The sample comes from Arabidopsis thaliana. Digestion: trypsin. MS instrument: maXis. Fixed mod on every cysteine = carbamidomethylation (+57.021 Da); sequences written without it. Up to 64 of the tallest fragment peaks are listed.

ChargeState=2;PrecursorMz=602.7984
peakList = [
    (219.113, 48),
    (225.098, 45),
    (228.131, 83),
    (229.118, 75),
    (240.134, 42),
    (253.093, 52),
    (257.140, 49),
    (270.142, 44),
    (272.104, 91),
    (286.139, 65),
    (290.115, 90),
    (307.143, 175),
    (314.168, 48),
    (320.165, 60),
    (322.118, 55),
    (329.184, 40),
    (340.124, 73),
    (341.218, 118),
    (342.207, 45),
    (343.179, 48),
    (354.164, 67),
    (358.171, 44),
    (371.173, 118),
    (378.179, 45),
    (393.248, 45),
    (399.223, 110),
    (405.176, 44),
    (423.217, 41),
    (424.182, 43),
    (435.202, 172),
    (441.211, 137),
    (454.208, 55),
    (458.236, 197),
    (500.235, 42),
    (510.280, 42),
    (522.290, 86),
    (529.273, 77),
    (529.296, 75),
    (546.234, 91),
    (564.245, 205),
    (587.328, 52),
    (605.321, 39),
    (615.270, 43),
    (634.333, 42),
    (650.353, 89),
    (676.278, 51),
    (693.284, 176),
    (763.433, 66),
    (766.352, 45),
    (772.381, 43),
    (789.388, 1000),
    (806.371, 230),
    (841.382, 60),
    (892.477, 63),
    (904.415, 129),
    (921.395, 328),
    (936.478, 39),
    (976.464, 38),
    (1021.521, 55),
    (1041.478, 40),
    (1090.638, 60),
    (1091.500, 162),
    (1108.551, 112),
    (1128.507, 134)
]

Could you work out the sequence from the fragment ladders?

The precursor m/z of 602.7984 at charge 2+ translates to a neutral mass of 1203.582 Da.

For the y series, read from the C-terminus and start from water plus a proton (19.018):
y2 307.143: +288.125 = a gap that could be C(+57.02) + K
y3 378.179: +71.036 = A
y4 435.202: +57.023 = G
y5 564.245: +129.043 = E
y6 693.284: +129.039 = E
y7 806.371: +113.087 = L/I
y8 921.395: +115.024 = D
y10 1091.500: +170.105 = a gap that could be A + V, or G + L/I
Step from the last y ion to MH+: 113.09 = L/I

Reading, N- to C-terminus: L[170.105 Da]DLEEGA[288.125 Da] (unresolved stretches are given as masses). Leu and Ile weigh the same, so both are written L.

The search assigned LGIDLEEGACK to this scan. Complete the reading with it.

- GI: calculated 170.106, observed 170.105
- C[Carbamidomethyl]K: calculated 288.126, observed 288.125
Total: 1203.581 Da calculated, 1203.582 Da from the precursor.

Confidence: 99%
Marked peaks: 286.139 internal GID; 290.115 y2-NH3; 307.143 y2; 378.179 y3; 399.223 b4; 435.202 y4; 546.234 y5-H2O; 564.245 y5; 693.284 y6; 806.371 y7; 921.395 y8; 1091.500 y10